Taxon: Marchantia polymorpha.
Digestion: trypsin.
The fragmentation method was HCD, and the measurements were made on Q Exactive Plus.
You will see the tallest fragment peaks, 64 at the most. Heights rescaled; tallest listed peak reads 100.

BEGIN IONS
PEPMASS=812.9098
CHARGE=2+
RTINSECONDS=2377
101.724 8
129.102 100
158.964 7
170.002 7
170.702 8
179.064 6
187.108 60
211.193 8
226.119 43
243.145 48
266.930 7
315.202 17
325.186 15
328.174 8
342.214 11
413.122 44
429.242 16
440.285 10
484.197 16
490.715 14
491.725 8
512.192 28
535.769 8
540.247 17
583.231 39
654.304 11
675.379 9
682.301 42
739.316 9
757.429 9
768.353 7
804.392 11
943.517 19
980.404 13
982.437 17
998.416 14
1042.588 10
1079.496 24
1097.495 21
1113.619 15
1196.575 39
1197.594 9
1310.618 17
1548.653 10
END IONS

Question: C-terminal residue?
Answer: Alanine [A].

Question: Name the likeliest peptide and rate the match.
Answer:
* C(cam)DHVAVGTGTVVNKPA (confidence 99%)

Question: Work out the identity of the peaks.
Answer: 187.108 (y2), 243.145 (int(NK)), 315.202 (y3), 342.214 (int(VNK)), 413.122 (b3), 429.242 (y4), 484.197 (a4), 490.715 (b10-H2O(2+)), 512.192 (b4), 540.247 (b11-H2O(2+)), 583.231 (b5), 654.304 (a6), 675.379 (y14(2+)), 682.301 (b6), 739.316 (b7), 804.392 (precursor-NH3(2+)), 943.517 (y10), 1042.588 (y11), 1079.496 (b11-H2O), 1097.495 (b11), 1113.619 (y12), 1196.575 (b12), 1310.618 (b13)

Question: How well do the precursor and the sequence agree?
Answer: With a calculated m/z of 812.9092, the error comes to +0.7 ppm.